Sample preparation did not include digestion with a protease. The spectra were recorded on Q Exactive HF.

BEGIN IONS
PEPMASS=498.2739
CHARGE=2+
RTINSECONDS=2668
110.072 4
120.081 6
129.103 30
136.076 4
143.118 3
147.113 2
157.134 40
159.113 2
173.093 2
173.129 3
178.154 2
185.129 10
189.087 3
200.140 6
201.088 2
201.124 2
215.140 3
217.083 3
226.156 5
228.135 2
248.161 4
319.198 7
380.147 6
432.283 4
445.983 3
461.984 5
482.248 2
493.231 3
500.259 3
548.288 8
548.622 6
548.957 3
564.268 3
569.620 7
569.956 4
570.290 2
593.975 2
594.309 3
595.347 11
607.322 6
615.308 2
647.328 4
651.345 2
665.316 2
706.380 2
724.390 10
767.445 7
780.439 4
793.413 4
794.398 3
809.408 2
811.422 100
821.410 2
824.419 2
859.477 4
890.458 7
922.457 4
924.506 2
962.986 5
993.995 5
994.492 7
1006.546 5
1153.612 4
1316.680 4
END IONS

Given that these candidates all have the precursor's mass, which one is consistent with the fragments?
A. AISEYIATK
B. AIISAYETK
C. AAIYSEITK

A.

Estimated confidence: 99%
Explained peaks: y1 = 147.113 | y2 = 248.161 | y3 = 319.198 | y4 = 432.283 | y5 = 595.347 | y6 = 724.390 | y7 = 811.422 | y8 = 924.506 | b2 = 185.129 | b5 = 564.268 | y1-H2O = 129.103 | y6-H2O = 706.380 | y7-H2O = 793.413 | y7-NH3 = 794.398 | a2 = 157.134 | int(AT) = 173.093 | int(IS-CO) = 173.129 | int(SE-CO) = 189.087 | int(IS) = 201.124 | int(SE) = 217.083 | int(SEY) = 380.147 | int(ISEY) = 493.231 | immonium Y = 136.076